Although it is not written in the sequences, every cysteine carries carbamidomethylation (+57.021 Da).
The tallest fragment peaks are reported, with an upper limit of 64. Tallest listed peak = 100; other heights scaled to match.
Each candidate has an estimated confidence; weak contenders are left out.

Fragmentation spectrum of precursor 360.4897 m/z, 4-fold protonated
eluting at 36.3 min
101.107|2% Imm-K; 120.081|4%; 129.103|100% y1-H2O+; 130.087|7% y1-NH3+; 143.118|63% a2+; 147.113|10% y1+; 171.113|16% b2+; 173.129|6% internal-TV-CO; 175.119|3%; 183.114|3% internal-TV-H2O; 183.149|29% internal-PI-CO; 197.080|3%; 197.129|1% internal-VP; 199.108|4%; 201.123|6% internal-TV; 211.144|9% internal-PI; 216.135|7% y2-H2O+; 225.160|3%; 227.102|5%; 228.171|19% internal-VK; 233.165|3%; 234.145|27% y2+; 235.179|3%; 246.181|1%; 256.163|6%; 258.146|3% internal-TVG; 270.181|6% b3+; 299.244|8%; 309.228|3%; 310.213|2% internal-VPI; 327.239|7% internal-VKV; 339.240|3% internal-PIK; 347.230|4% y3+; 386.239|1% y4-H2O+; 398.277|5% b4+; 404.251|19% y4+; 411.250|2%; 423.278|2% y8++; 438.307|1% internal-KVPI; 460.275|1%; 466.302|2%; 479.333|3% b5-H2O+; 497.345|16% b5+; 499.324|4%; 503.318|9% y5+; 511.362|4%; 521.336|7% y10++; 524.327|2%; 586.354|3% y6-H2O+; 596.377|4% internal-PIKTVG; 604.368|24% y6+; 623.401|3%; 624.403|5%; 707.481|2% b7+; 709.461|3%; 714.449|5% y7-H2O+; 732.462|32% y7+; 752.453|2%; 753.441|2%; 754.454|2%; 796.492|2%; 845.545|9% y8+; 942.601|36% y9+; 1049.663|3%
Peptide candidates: {"GLVKVPIKTVGLSK": "99%"}
PTMs: none
Molecular formula: C67H123N17O17
Monoisotopic mass: 1437.9283 Da
Precursor error: +1.0 ppm
Share of listed intensity explained: 87%
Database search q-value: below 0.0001
Species: Sordaria macrospora
Measured neutral mass: 1437.930 Da
Order taken from the database: G1-L2

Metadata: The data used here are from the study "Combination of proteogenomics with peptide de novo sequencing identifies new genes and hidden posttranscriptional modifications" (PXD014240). Sampled organism(s): Sordaria macrospora. Experimental condition: strain: R19027 (wild type); genotype: wild type; genome: PRJNA391581; material: mycelium; time: 7 days; medium: BMM liquid medium; method: trypsin digestion, pH 8. Enzymatic digestion was performed using trypsin.